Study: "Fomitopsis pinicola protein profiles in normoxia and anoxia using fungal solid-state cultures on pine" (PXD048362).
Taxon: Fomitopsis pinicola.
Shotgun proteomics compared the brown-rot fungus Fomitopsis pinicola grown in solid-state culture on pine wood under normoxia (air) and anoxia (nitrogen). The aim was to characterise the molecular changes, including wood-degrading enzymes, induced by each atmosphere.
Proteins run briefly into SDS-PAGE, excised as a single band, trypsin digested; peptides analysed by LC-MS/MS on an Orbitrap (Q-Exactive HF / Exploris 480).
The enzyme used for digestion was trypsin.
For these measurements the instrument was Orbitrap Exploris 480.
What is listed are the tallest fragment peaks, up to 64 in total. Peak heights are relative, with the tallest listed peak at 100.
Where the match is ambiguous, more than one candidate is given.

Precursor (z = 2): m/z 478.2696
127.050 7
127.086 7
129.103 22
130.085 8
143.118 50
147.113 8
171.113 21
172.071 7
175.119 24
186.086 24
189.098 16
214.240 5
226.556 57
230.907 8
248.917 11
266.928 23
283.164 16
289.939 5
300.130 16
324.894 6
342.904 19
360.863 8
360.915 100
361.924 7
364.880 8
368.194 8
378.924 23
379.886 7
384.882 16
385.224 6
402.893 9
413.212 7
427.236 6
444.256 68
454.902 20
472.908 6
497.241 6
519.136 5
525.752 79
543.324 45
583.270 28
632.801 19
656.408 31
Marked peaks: 175.12 = y_1, 444.26 = y_4, 543.32 = y_5, 656.41 = y_6, 172.07 = b_3, 300.13 = b_4, 413.21 = b_5
Candidate: GGGQIVPTAR - confident
Modified residues: none
Error: -0.0 ppm